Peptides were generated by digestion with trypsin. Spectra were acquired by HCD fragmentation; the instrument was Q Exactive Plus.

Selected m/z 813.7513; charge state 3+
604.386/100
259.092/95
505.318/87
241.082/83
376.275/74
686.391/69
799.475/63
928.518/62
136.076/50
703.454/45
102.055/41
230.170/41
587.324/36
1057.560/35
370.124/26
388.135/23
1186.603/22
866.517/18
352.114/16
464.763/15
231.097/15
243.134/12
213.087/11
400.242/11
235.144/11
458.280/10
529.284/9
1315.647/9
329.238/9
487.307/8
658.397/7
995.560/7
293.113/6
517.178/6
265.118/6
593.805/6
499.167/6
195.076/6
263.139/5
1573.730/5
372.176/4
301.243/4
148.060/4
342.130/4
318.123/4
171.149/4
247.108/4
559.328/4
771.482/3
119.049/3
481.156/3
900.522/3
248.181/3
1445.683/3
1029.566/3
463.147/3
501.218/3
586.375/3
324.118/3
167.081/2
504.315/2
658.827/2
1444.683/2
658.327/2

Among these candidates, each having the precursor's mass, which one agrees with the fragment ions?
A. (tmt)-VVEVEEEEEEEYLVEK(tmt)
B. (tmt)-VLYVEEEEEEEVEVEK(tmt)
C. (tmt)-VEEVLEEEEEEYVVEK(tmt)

C: (tmt)-VEEVLEEEEEEYVVEK(tmt).

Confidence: 0.99
Marked peaks: 376.275: y1; 505.318: y2; 604.386: y3; 703.454: y4; 866.517: y5; 995.560: y6; 329.238: b1; 458.280: b2; 587.324: b3; 686.391: b4; 799.475: b5; 928.518: b6; 1057.560: b7; 1186.603: b8; 1315.647: b9; 1444.683: b10; 1573.730: b11; 487.307: y2-H2O; 586.375: y3-H2O; 301.243: a1; 559.328: a3; 658.397: a4; 771.482: a5; 900.522: a6; 1029.566: a7; 231.097: int(EE-CO); 235.144: int(YV-CO); 241.082: int(EE-H2O); 243.134: int(LE); 259.092: int(EE); 263.139: int(YV); 265.118: int(EY-CO); 293.113: int(EY); 370.124: int(EEE-H2O); 372.176: int(LEE); 388.135: int(EEE); 501.218: int(LEEE); 517.178: int(EEEE); 102.055: immonium E; 136.076: immonium Y; 230.170: whole tag; 1445.683: b10 13C